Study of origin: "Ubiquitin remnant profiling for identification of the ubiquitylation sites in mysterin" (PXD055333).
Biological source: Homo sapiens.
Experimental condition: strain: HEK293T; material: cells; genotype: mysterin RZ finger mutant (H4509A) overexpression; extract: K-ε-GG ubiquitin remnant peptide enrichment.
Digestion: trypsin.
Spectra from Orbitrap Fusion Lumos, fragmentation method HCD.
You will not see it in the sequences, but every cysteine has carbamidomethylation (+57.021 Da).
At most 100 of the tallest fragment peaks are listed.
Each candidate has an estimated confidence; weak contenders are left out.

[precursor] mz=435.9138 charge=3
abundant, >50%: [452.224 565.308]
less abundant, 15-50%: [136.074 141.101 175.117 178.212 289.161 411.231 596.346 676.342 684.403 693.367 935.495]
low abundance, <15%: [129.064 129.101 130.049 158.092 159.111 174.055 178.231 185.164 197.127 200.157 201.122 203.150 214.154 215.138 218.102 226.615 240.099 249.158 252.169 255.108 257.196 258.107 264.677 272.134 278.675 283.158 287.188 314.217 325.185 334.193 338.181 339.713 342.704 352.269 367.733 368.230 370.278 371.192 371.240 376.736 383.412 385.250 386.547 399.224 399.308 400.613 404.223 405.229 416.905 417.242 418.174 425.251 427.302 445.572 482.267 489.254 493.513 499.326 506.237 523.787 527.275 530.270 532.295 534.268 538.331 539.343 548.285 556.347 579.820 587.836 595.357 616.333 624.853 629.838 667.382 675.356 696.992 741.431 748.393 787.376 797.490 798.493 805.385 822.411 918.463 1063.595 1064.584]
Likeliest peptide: K(+114.04)KLEQLYNR
Reliability: uncertain
Runners-up: KK(+114.04)LEQLYNR (uncertain)
Species: Homo sapiens; Precursor neutral mass: 1304.720 Da
Peak assignments, assuming the first: immonium Y = 136.07, y1-NH3 = 158.09, y1 = 175.12, y3-NH3++ = 218.10, y3++ = 226.62, EQ-H2O internal = 240.10, EQ internal = 258.11, y2-NH3 = 272.13, y4++ = 283.16, y2 = 289.16, LEQ internal = 371.19, b2 = 371.24, y3 = 452.22, y8-NH3++ = 523.79, y8++ = 532.30, y4-NH3 = 548.29, y4 = 565.31, b4-H2O = 595.36, b4-NH3 = 596.35, y5-NH3 = 676.34, y5 = 693.37, b5 = 741.43, y6-NH3 = 805.39, y6 = 822.41, y7-NH3 = 918.46, y7 = 935.50, y8 = 1063.60